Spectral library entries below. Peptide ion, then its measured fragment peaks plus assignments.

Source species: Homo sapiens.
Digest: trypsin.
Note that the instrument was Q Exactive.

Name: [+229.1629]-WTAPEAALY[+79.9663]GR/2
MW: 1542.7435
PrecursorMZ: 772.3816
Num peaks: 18
175.119 4 y1
176.166 2
214.054 1
216.042 2 imm. Y(ph)
230.177 13
232.140 2 y2
239.095 2
388.259 8 a1
416.254 27 b1
517.302 26 b2
588.338 48 b3
730.328 33 y6
732.397 97
763.374 64 precursor-H2O(2+)
814.433 28 b5
956.423 100 y8
1128.506 95 y10
1385.623 95
Probability correct: 95%
Other possibilities: [+229.1629]-WTAPEAIQY[+79.9663]R, 5%

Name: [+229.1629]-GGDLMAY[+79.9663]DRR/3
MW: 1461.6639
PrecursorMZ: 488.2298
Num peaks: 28
104.053 5 imm. M
136.076 3 imm. Y
165.055 2
166.114 18 y2(2+)
175.119 8 y1
182.081 3
216.042 3 imm. Y(ph)
217.137 1
223.627 2 y3(2+)
331.220 6 y2
345.141 2 y4(2+)
380.660 7 y5(2+)
387.260 3
446.181 11 y6(2+)
459.244 100 b3
461.574 10
502.723 26 y7(2+)
529.236 6
572.328 82 b4
652.777 18
689.276 23 y4
700.280 9
703.369 33 b5
743.287 20 y5-NH3
760.313 44 y5
774.406 14 b6
891.353 15 y6
1132.461 44 b8
Probability correct: 99%